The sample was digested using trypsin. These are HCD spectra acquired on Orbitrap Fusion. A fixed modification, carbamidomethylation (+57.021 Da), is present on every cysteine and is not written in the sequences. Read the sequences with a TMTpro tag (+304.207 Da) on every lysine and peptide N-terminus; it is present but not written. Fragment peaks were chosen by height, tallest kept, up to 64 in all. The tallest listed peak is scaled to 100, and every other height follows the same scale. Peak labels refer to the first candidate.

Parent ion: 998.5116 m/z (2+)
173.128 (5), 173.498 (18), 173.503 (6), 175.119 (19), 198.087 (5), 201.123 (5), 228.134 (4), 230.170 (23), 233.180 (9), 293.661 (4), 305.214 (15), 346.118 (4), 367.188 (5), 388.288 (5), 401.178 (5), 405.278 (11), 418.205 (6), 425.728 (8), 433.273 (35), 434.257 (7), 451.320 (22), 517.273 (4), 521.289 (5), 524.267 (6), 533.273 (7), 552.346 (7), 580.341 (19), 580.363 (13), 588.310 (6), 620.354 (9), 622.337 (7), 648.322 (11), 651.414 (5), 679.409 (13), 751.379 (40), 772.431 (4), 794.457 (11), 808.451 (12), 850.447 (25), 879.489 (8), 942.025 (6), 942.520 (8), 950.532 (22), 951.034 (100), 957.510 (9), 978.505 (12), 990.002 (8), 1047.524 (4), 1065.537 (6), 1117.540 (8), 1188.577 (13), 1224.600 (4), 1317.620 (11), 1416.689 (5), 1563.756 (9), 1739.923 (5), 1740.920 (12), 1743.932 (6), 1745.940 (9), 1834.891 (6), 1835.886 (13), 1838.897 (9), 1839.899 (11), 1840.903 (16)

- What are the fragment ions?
  y1+ +R (175.12), y3+ +NE (418.21), y4+ +V (517.27), y5+ +A (588.31), y7+ +AL (772.43), y9+ +GQ (957.51), y10+ +C (1117.54), y11+ +A (1188.58), y12+ +E (1317.62), y13+ +V (1416.69), y14+ +F (1563.76), b1+ +Q (433.27), b2+ +F (580.34), b3+ +V (679.41), b4+ +E (808.45), b5+ +A (879.49), b8+ +CGQ (1224.60), y3-NH3+ (401.18), a1+ (405.28), a2+ (552.35), a3+ (651.41), prec-NH3++ (990.00), internal CGQ (346.12), tag ion (305.21)

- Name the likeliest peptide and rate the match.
  QFVEACGQALAVNER
Est. probability: 99%

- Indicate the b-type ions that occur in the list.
  b1, b2, b3, b4, b5 and b8.